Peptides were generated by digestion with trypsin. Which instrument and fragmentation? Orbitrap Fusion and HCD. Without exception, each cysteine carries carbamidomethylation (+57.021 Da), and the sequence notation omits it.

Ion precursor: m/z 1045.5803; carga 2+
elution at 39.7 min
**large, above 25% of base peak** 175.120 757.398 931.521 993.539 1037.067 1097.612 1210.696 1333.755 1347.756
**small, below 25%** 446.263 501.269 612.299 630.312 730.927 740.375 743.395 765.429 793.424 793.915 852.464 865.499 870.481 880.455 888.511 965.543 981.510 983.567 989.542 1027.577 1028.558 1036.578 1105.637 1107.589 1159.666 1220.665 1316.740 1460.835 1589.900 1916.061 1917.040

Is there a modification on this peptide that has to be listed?
Modifications to report: none.

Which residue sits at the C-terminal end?
Residue: arginine (R).

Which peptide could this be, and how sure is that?
1. LDSGKELHINLIPNKQDR (99%)

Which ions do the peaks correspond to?
175.12: y1 | 757.40: y6 | 870.48: y7 | 983.57: y8 | 1097.61: y9 | 1210.70: y10 | 1347.76: y11 | 1460.84: y12 | 730.93: y12²⁺ | 931.52: y16²⁺ | 501.27: b5 | 630.31: b6 | 743.40: b7 | 880.46: b8 | 993.54: b9 | 1107.59: b10 | 1220.67: b11 | 1333.76: b12 | 740.38: y6-NH3 | 612.30: b6-H2O | 852.46: a8 | 965.54: a9 | 1036.58: precursor-H2O²⁺ | 1037.07: precursor-NH3²⁺

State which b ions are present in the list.
b5, b6, b7, b8, b9, b10, b11 and b12.